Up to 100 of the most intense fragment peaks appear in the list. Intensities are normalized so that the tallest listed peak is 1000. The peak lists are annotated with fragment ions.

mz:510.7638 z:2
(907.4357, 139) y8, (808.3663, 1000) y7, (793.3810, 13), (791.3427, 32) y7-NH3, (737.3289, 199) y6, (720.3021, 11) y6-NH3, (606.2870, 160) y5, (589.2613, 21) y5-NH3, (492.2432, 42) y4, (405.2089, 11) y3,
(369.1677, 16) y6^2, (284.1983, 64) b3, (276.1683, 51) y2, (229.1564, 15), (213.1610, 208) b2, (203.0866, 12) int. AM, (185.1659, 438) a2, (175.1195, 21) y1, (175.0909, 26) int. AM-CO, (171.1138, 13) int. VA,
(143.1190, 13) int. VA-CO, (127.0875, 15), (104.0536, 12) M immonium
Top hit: IVAMNSETR (99%)
Calculated monoisotopic mass: 1019.5070 Da
Precursor mass error: +5.9 ppm
Protein match: Small ribosomal subunit protein bS16 (rpsP, A0A4P6HKZ3)

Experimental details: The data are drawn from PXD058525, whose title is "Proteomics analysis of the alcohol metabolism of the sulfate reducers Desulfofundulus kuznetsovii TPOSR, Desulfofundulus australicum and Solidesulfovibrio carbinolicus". The sample: material: cells; genotype: wild type; treatment: electron donor: ethanol; dose: 20 mM; medium: sulfate basal medium with cobalt and vitamin B12; time: mid-exponential phase. Protease used: trypsin. The instrument in this experiment was Orbitrap Exploris 480; ions were fragmented by HCD.